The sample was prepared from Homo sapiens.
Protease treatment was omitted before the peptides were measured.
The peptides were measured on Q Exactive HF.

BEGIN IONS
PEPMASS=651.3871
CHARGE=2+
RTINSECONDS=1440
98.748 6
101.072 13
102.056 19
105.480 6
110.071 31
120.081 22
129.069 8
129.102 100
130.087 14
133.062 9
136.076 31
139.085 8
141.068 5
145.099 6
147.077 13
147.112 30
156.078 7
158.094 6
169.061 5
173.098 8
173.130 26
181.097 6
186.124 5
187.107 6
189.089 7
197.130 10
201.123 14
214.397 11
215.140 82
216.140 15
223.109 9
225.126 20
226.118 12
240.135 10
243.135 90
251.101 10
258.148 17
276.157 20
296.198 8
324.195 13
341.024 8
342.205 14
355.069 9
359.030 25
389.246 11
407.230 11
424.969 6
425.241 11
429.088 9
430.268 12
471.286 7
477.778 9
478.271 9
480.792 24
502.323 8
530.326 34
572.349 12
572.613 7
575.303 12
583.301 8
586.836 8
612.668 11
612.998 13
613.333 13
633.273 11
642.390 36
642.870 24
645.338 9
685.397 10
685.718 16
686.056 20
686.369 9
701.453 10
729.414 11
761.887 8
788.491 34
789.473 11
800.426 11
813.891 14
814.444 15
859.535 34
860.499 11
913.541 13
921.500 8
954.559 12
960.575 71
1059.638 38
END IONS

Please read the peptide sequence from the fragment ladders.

Precursor at m/z 651.3871 and 2+, hence neutral mass 1300.760 Da.

Beginning at water plus a proton (19.018), read the y ions from the C-terminus:
y1 147.112: +128.094 = K
y2 276.157: +129.045 = E
y3 389.246: +113.089 = L/I
y4 502.323: +113.077 = L/I
y6 701.453: +199.130 = a gap that fits A + K (order open)
y7 788.491: +87.038 = S
y8 859.535: +71.044 = A
y9 960.575: +101.040 = T
y10 1059.638: +99.063 = V
From the last y ion to the whole peptide (MH+): 242.13 = a gap that fits E + L/I, or K + N (order open)

The b ions, taken from the N-terminus, build up from a proton (1.007):
b2 243.135: +242.128 = a gap that fits E + L/I, or K + N (order open)
b3 342.205: +99.070 = V
b(n) 729.414: +387.209 = a stretch that the mass alone does not identify
b(n) 913.541: +184.127 = a gap that fits A + L/I (order open)
MH+ - H2O - last b ion: 370.22 = a stretch that the mass alone does not identify

The complement of y 701.453 lies 128.09 from b 729.414: K
The complement of y 502.323 lies 71.04 from b 729.414: A

What the steps support is [242.128]VTASKALLEK; they leave the rest open. Mass does not tell L from I, so L stands for either.

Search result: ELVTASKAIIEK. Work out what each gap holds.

242.128: EL, 242.127 by calculation
The whole peptide comes to 1300.760 Da, against 1300.760 measured.

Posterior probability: 0.99
Ion assignments: y1-H2O = 129.10, b2 = 243.14, a2 = 215.14, y9 = 960.58, y10 = 1059.64, parent-H2O 2+ = 642.39, y7 = 788.49, y8 = 859.54, y10 2+ = 530.33, y1 = 147.11, int VT-CO = 173.13, parent-NH3 2+ = 642.87, y9 2+ = 480.79, b2-H2O = 225.13, y2 = 276.16, a1 = 102.06, y2-H2O = 258.15, y1-NH3 = 130.09, int VT = 201.12, b3 = 342.21, b3-H2O = 324.20, b9 = 913.54, y8 2+ = 430.27, b4-H2O = 425.24, y3 = 389.25, b7 = 729.41, y6 = 701.45, y4 = 502.32, b6-H2O = 583.30